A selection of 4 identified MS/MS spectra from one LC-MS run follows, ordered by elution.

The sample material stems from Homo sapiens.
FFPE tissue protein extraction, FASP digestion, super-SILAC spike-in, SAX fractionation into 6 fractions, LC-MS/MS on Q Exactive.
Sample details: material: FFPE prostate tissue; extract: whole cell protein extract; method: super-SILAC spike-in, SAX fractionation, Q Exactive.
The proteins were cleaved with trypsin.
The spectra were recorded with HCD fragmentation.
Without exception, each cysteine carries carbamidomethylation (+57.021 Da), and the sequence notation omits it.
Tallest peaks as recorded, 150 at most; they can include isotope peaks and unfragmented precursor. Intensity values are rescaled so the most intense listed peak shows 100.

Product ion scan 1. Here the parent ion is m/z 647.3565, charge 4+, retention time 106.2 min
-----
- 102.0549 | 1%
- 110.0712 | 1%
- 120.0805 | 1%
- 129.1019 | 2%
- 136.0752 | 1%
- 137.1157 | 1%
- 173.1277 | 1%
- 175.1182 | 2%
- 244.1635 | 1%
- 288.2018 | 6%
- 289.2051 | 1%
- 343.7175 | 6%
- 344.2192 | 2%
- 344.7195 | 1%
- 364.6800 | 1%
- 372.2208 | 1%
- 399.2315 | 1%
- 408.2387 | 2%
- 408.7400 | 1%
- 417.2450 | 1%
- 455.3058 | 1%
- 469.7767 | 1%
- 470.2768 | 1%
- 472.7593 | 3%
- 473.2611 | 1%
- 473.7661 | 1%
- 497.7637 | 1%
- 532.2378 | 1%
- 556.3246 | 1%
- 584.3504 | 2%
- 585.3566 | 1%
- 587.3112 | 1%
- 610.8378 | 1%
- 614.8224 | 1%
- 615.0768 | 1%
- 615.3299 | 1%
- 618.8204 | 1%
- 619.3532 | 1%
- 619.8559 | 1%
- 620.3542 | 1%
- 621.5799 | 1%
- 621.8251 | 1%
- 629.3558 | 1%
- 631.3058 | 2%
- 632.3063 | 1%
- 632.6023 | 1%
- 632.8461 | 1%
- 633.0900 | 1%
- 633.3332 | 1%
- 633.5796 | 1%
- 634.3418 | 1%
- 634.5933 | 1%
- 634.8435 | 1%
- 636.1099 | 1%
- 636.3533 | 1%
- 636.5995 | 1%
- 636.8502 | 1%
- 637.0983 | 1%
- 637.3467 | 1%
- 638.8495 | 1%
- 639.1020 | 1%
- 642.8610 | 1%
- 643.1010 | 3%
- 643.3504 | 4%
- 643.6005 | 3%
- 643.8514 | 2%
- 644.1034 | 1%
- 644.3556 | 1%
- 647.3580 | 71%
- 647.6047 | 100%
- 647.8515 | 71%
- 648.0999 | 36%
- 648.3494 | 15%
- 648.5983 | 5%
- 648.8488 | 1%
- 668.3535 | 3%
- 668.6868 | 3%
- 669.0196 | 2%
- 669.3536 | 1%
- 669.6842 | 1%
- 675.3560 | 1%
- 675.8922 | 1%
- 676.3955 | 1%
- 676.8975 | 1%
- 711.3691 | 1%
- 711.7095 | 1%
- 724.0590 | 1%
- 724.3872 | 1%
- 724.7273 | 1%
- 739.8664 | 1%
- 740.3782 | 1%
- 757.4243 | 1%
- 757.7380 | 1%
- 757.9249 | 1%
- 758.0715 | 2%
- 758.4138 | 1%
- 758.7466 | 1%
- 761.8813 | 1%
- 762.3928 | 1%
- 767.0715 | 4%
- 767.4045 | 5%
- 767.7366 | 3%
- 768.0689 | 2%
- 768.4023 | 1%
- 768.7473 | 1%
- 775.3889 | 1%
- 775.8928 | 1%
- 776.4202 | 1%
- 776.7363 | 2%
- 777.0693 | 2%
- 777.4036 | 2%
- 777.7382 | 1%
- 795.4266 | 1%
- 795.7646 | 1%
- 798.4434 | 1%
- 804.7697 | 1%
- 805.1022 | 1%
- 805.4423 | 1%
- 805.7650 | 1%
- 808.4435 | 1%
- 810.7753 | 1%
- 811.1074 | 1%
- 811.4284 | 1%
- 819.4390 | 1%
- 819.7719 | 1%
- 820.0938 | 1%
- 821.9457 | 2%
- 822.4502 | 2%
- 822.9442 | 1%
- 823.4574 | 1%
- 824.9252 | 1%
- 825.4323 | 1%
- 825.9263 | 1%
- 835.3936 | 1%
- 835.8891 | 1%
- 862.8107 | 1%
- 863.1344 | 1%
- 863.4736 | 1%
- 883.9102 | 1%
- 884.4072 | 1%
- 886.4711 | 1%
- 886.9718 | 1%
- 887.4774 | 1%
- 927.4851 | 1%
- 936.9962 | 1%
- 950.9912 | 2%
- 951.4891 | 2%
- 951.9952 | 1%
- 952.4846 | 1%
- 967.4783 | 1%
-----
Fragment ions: 288.2018 [y2], 343.7175 [y5^2], 767.4045 [b19^3 M+1], 643.3504 [parent-NH3^4 M+1], 767.0715 [b19^3], 643.1010 [parent-NH3^4], 668.6868 [y16^3 M+1], 767.7366 [b19^3 M+2], 668.3535 [y16^3], 643.6005 [parent-NH3^4 M+2], 472.7593 [y7^2], 344.2192 [y5^2 M+1], 950.9912 [b16^2], 951.4891 [b16^2 M+1], 669.0196 [y16^3 M+2], 821.9457 [b14^2], 584.3504 [b5], 408.2387 [y6^2], 643.8514 [parent-NH3^4 M+3], 822.4502 [b14^2 M+1], 175.1182 [y1], 768.0689 [b19^3 M+3], 136.0752 [Imm-Y], 675.8922 [b12^2], 886.4711 [b15^2], 473.2611 [y7^2 M+1], 619.3532 [b11^2], 951.9952 [b16^2 M+2], 886.9718 [b15^2 M+1], 469.7767 [b8^2], 757.4243 [b13^2], 805.1022 [b20^3 M+1], 676.3955 [b12^2 M+1], 289.2051 [y2 M+1], 408.7400 [y6^2 M+1], 757.9249 [b13^2 M+1], 724.3872 [b18^3 M+1], 825.4323 [y13^2 M+1], 824.9252 [y13^2], 669.3536 [y16^3 M+3], 619.8559 [b11^2 M+1], 804.7697 [b20^3], 642.8610 [parent-H2O^4], 675.3560 [y10^2], 775.3889 [y12^2], 102.0549 [Imm-E], 724.0590 [b18^3], 887.4774 [b15^2 M+2], 775.8928 [y12^2 M+1], 556.3246 [y4-NH3], 724.7273 [b18^3 M+2], 470.2768 [b8^2 M+1], 585.3566 [b5 M+1], 344.7195 [y5^2 M+2], 711.3691 [y17^3], 417.2450 [y3], 805.4423 [b20^3 M+2], 676.8975 [b12^2 M+2], 711.7095 [y17^3 M+1], 618.8204 [y9^2], 798.4434 [y6-NH3], 473.7661 [y7^2 M+2], 399.2315 [y3-H2O], 739.8664 [y11^2], 610.8378 [b11-NH3^2], 927.4851 [y7-NH3], 455.3058 [b4], 620.3542 [b11^2 M+2]
Matches:
- LKGREPTRVAELYEEELRELR	confident
PTMs: none; Chemical formula: C112H188N34O36; Precursor error: +1.7 ppm; Explained intensity: 21%; Source protein: Desmin (DES, P17661); Residues: 143-163; Order not shown by the fragments: L1-R4, P6-R8, L17-R18

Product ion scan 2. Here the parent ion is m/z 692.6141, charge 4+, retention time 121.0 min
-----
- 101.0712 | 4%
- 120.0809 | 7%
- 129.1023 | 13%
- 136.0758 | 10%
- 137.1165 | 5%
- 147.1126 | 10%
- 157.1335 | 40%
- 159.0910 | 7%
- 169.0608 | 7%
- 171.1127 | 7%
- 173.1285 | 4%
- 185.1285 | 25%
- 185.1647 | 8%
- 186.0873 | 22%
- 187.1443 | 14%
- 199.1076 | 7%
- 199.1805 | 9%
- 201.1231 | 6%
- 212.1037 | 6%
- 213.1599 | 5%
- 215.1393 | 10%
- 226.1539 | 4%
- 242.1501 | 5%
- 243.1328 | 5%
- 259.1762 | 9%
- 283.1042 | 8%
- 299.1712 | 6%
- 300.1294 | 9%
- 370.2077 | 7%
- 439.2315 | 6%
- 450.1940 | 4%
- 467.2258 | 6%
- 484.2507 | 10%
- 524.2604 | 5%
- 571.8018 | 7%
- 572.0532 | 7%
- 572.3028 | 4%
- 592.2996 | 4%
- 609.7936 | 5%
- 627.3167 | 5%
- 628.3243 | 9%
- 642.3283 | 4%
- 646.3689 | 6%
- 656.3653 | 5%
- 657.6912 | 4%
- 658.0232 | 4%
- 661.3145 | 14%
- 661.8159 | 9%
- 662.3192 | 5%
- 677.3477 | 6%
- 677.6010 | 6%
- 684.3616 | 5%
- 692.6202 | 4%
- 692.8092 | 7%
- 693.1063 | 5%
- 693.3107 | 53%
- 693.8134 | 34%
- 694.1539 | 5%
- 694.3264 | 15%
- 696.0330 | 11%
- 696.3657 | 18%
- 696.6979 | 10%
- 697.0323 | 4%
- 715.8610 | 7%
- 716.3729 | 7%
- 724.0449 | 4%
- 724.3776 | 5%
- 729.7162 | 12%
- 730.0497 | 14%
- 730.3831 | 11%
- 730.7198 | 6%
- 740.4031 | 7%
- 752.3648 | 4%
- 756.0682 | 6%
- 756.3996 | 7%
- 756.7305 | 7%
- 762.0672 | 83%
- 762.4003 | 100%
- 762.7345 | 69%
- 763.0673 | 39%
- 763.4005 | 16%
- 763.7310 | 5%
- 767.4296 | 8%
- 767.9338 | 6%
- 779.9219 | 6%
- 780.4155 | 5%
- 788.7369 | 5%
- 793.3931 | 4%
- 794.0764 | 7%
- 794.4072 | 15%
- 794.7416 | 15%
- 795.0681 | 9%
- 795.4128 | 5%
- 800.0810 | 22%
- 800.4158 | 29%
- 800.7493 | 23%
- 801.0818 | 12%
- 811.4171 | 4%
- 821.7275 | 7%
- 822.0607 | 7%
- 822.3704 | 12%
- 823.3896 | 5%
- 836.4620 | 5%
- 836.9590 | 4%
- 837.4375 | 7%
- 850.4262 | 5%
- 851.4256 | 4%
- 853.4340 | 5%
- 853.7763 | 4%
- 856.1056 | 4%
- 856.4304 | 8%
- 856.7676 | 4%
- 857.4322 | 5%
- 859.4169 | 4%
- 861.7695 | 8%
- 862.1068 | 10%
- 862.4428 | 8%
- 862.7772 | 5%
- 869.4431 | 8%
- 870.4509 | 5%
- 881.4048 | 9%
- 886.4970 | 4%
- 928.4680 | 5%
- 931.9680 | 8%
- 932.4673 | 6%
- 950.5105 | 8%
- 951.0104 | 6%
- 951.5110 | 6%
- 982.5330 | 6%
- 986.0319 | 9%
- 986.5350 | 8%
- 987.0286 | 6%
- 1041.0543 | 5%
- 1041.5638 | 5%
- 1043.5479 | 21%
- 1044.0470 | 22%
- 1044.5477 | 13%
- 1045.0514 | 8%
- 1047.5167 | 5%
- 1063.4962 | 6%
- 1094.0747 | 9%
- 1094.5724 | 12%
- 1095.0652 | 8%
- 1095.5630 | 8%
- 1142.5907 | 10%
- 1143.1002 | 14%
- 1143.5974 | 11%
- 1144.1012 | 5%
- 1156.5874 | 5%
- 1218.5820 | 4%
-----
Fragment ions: 762.4003 [y21^3 M+1], 762.0672 [y21^3], 762.7345 [y21^3 M+2], 157.1335 [a2], 763.0673 [y21^3 M+3], 800.4158 [y22^3 M+1], 185.1285 [b2], 800.7493 [y22^3 M+2], 186.0873 [internal GQ], 800.0810 [y22^3], 1044.0470 [y19^2 M+1], 1043.5479 [y19^2], 696.3657 [y19^3 M+1], 730.0497 [y20^3 M+1], 1143.1002 [y21^2 M+1], 129.1023 [y1-H2O], 1044.5477 [y19^2 M+2], 801.0818 [y22^3 M+3], 1094.5724 [y20^2 M+1], 729.7162 [y20^3], 822.3704 [y7], 730.3831 [y20^3 M+2], 696.0330 [y19^3], 1143.5974 [y21^2 M+2], 862.1068 [y24^3 M+1], 1142.5907 [y21^2], 484.2507 [b5], 696.6979 [y19^3 M+2], 147.1126 [y1], 300.1294 [internal GQN], 986.0319 [y18^2], 1094.0747 [y20^2], 861.7695 [y24^3], 185.1647 [internal VL-CO], 986.5350 [y18^2 M+1], 1095.5630 [y20^2 M+3], 862.4428 [y24^3 M+2], 950.5105 [y17^2], 1045.0514 [y19^2 M+3], 1095.0652 [y20^2 M+2], 171.1127 [internal LG], 199.1076 [internal PT], 715.8610 [y13^2], 370.2077 [b4], 779.9219 [y14^2], 987.0286 [y18^2 M+2], 299.1712 [internal LGQ], 951.5110 [y17^2 M+2], 730.7198 [y20^3 M+3], 951.0104 [y17^2 M+1], 212.1037 [internal NP], 467.2258 [b5-NH3], 242.1501 [b3], 836.4620 [y15^2], 524.2604 [y9^2], 609.7936 [y11^2], 1047.5167 [y9], 1144.1012 [y21^2 M+3], 862.7772 [y24^3 M+3], 213.1599 [internal VL], 658.0232 [y18^3 M+1], 1218.5820 [y11], 226.1539 [internal PK], 101.0712 [Imm-Q], 697.0323 [y19^3 M+3], 657.6912 [y18^3], 836.9590 [y15^2 M+1]
Matches:
- ALGQNPTN(+0.98)AEVLKVLGNPKSDEMNVK	confident
PTMs: deamidation on N8; Chemical formula: C118H199N33O41S; Precursor error: +1.8 ppm; Explained intensity: 60%; Source protein: Myosin light polypeptide 6 (MYL6, P60660); Residues: 38-63; Order not shown by the fragments: A1-L2, E10-V11, V14-L15, G16-N17, P18-K19, S20-V25

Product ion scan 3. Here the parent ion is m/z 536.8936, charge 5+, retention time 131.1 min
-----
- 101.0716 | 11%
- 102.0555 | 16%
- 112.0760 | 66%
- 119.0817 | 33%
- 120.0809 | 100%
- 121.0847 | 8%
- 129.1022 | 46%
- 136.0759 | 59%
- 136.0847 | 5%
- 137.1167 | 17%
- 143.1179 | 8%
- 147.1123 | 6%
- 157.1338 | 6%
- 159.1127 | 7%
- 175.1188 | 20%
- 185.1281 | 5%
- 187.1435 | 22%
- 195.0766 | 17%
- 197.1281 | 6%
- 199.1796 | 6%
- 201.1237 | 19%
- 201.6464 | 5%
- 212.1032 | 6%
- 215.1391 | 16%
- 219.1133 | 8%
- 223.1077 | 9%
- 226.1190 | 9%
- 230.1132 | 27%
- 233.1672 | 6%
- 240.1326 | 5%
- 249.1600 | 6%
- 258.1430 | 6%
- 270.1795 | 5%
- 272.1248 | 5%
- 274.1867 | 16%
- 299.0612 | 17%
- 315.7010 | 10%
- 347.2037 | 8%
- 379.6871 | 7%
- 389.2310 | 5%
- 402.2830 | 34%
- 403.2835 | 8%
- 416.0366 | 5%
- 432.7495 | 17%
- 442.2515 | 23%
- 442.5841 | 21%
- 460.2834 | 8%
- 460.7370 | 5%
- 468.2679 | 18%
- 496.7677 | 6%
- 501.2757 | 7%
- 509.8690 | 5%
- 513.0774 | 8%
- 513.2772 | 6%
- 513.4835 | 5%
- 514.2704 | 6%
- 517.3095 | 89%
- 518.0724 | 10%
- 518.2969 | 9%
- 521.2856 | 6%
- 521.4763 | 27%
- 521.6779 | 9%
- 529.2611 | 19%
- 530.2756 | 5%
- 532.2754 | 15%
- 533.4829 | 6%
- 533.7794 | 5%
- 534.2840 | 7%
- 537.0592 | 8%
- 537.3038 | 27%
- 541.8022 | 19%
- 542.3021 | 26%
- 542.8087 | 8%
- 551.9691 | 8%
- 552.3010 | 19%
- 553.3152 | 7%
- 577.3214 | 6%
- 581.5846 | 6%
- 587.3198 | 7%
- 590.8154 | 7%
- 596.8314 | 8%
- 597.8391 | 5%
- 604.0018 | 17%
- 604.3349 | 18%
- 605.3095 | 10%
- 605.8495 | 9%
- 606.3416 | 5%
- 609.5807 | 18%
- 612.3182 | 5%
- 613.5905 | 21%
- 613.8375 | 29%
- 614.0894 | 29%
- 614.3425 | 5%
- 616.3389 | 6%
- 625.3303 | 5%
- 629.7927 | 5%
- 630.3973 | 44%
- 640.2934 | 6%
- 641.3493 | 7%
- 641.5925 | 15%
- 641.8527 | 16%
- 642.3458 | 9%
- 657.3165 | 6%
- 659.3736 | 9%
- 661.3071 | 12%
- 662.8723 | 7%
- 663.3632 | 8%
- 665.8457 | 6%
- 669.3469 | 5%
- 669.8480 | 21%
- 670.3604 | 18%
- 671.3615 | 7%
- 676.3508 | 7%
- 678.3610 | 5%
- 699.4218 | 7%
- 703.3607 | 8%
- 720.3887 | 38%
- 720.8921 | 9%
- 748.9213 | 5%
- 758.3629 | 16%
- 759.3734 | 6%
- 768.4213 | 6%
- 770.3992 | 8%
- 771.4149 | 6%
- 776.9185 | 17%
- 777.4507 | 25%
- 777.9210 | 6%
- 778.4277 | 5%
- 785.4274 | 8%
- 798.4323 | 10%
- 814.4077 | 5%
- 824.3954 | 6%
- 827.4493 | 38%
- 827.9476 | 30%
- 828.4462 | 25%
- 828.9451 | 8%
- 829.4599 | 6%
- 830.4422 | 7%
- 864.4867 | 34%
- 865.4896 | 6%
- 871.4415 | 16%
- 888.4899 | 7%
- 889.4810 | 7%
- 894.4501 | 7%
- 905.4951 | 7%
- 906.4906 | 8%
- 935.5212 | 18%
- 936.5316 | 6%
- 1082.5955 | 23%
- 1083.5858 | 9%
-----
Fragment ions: 120.0809 [Imm-F], 517.3095 [y4], 630.3973 [y5], 864.4867 [y7], 402.2830 [y3], 777.4507 [y6], 1082.5955 [y9], 442.2515 [y11^3], 442.5841 [y11^3 M+1], 669.8480 [b11-H2O^2], 175.1188 [y1], 541.8022 [y9^2], 468.2679 [y8^2], 935.5212 [y8], 432.7495 [y7^2], 102.0555 [Imm-E], 274.1867 [y2], 101.0716 [Imm-Q], 315.7010 [y5^2], 605.8495 [y10^2], 121.0847 [Imm-F M+1], 403.2835 [y3 M+1], 662.8723 [y11^2], 865.4896 [y7 M+1], 936.5316 [y8 M+1], 533.4829 [parent-NH3^5], 389.2310 [y6^2], 201.6464 [y3^2]
Matches:
- (+43.01)-TQEKEQIKTLNNKFASFIDKVR	probable
- TQEK(+43.01)EQIKTLNNKFASFIDKVR	unlikely
These differ only in where the modification sits.
PTMs: carbamylation on the N-terminus; Chemical formula: C118H194N34O37; Precursor error: -1.0 ppm; Explained intensity: 30%; Source protein: Keratin, type II cytoskeletal 8 (KRT8, P05787); Residues: 89-110; Order not shown by the fragments: T1-N11

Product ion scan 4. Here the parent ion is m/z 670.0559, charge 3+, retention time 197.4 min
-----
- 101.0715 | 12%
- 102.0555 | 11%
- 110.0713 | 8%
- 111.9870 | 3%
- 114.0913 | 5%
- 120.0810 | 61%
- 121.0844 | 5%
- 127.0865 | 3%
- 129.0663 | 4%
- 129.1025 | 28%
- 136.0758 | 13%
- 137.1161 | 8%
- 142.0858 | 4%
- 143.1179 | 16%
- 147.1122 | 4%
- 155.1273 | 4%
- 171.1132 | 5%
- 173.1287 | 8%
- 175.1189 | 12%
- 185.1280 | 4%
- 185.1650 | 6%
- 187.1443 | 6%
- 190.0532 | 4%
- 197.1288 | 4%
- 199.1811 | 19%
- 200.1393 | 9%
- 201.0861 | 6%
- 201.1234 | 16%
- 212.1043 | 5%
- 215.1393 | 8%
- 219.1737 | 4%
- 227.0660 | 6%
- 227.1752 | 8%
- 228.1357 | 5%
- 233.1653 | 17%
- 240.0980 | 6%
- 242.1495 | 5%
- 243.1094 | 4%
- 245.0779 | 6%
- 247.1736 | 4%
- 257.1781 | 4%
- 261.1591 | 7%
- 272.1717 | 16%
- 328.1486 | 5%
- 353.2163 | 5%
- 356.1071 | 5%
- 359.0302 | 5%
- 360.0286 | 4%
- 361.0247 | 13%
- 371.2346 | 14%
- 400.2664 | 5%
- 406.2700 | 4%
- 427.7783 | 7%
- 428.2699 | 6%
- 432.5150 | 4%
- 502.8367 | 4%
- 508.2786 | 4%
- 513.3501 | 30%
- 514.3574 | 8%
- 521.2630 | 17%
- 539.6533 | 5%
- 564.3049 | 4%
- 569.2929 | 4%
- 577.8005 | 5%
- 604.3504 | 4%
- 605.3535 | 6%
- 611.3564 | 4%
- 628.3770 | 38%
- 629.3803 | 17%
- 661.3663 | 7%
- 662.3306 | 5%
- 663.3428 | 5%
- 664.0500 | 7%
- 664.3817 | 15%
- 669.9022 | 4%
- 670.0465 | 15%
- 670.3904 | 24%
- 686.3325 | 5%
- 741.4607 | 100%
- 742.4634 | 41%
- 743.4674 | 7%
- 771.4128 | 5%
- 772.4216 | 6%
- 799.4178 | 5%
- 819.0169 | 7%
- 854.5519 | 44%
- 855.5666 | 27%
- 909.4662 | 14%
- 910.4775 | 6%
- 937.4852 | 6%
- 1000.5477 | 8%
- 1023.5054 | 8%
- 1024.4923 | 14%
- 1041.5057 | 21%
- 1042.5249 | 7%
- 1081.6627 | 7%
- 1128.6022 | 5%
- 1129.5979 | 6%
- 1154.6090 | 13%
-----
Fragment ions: 741.4607 [y6], 854.5519 [y7], 742.4634 [y6 M+1], 628.3770 [y5], 513.3501 [y4], 199.1811 [internal LI-CO], 629.3803 [y5 M+1], 521.2630 [b9^2], 272.1717 [y2], 664.3817 [parent-NH3^3], 909.4662 [b8-H2O], 371.2346 [y6^2], 1024.4923 [b9-NH3], 1154.6090 [b10], 175.1189 [y1], 101.0715 [Imm-Q], 102.0555 [a1], 200.1393 [internal AK], 1023.5054 [b9-H2O], 227.1752 [internal LI], 514.3574 [y4 M+1], 427.7783 [y7^2], 664.0500 [parent-H2O^3], 1081.6627 [y9], 743.4674 [y6 M+2], 201.0861 [internal EA], 910.4775 [b8-H2O M+1], 245.0779 [b2], 227.0660 [b2-H2O], 799.4178 [b7], 577.8005 [b10^2], 242.1495 [internal IQ], 356.1071 [b3-H2O], 228.1357 [internal NL], 400.2664 [y3], 686.3325 [b6], 257.1781 [y4^2], 611.3564 [y5-NH3], 569.2929 [b10-NH3^2], 243.1094 [internal QN]
Matches:
- EDEAKLIQNLILDLKPR	confident
PTMs: none; Chemical formula: C89H154N24O28; Precursor error: +4.7 ppm; Explained intensity: 53%; Source protein: Unconventional myosin-Vc (MYO5C, Q9NQX4); Residues: 1369-1385; Order not shown by the fragments: E1-D2, E3-L6